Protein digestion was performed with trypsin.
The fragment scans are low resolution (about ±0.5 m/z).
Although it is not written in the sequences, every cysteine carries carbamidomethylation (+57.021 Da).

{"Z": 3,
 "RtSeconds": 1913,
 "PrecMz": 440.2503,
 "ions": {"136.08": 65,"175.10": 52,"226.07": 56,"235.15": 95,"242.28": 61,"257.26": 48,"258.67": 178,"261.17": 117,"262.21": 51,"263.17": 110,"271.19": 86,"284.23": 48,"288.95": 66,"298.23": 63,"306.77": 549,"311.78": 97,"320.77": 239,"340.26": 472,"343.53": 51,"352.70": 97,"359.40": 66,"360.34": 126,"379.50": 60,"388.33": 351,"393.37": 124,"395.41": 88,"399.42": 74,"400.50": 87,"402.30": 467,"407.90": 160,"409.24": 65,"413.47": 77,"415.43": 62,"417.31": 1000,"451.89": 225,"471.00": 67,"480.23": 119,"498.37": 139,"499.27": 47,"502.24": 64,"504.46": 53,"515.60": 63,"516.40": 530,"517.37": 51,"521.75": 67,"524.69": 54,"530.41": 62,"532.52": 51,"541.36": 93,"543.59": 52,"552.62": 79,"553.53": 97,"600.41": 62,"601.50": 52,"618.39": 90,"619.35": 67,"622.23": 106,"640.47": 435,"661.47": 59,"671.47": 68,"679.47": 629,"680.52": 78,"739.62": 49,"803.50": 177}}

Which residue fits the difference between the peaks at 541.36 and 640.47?
For a gap of 99.11, the match is valine (V), with residue mass 99.07.

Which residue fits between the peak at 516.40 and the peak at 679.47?
Observed difference: 163.07. Matching residue: tyrosine (Y). Residue mass: 163.06.

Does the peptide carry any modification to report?
None to report.

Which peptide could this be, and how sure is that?
LKDSPVYVGVNK (99%)

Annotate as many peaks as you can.
136.08 (imm Y), 242.28 (b2), 258.67 (y5²⁺), 261.17 (y2), 271.19 (b5²⁺), 311.78 (b6-H2O²⁺), 320.77 (b6²⁺), 340.26 (y6²⁺), 360.34 (y3), 393.37 (b7-H2O²⁺), 402.30 (b7²⁺), 417.31 (y4), 451.89 (b8²⁺), 480.23 (b9²⁺), 498.37 (y5-H2O), 499.27 (y5-H2O M+1), 516.40 (y5), 517.37 (y5 M+1), 541.36 (b5), 640.47 (b6), 679.47 (y6), 680.52 (y6 M+1), 803.50 (b7)